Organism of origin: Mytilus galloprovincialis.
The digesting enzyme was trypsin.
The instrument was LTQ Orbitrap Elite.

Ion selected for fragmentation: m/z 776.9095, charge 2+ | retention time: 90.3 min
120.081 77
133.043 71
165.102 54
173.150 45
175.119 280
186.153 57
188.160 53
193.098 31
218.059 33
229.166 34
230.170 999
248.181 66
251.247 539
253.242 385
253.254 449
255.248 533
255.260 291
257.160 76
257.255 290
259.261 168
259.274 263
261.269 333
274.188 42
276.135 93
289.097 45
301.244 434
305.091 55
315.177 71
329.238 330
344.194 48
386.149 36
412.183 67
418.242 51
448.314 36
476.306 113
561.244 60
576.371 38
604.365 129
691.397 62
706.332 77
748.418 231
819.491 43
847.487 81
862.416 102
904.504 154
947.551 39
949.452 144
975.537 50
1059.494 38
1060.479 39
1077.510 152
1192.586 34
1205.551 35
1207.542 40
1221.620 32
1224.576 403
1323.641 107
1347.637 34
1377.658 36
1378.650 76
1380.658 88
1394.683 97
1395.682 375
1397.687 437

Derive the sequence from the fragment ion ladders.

Precursor (2+) at m/z 776.9095: neutral mass 1551.804 Da.

y series (read from the C-terminus; start 19.018, water plus a proton):
y1 175.119: +156.101 = R
y2 274.188: +99.069 = V
y4 418.242: +144.054 = a mass that would fit G + S
y(n) 706.332: +288.090 = a mass that would fit C(+57.02) + Q
y(n) 862.416: +156.084 = a mass that would fit R, or G + V
y(n) 949.452: +87.036 = S
y(n) 1077.510: +128.058 = Q
y(n) 1224.576: +147.066 = F
Going from the last y ion to the whole peptide (MH+): 328.24 = V with the terminal +229.16

With a proton (1.007) as the starting point, the b ladder from the N-terminus reads:
b1 329.238: +328.231 = V with the terminal +229.16
b2 476.306: +147.068 = F
b3 604.365: +128.059 = Q
b4 691.397: +87.032 = S
b5 748.418: +57.021 = G
b6 847.487: +99.069 = V
b7 904.504: +57.017 = G
b8 975.537: +71.033 = A
b10 1192.586: +217.049 = a mass that would fit C(+57.02) + G
Gap from the last b ion to MH+ - H2O: 342.22 = unidentified residues

b 975.537 plus y 418.242 differs from the neutral mass plus two protons by 160.04 = C(+57.02)
b 1192.586 plus y 418.242 differs from the neutral mass plus two protons by 57.01 = G
b 1192.586 plus y 274.188 differs from the neutral mass plus two protons by 87.04 = S

The matching sequence is [TMT6plex]-VFQSGVGAC[Carbamidomethyl]GSVR, which has a calculated mass of 1551.803 Da.

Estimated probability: 99%
Peak assignments: y1 at 175.119, y2 at 274.188, y4 at 418.242, y7 at 706.332, y9 at 862.416, y10 at 949.452, y11 at 1077.510, y12 at 1224.576, b1 at 329.238, b2 at 476.306, b3 at 604.365, b4 at 691.397, b5 at 748.418, b6 at 847.487, b7 at 904.504, b8 at 975.537, b10 at 1192.586, y2-NH3 at 257.160, y3-NH3 at 344.194, y5-NH3 at 561.244, y11-H2O at 1059.494, y11-NH3 at 1060.479, y12-NH3 at 1207.542, a1 at 301.244, a2 at 448.314, a3 at 576.371, a6 at 819.491, a8 at 947.551, internal GAC[Carbamidomethyl] at 289.097, internal C[Carbamidomethyl]GS at 305.091, imm. F at 120.081, imm. C(cam) at 133.043, whole tag at 230.170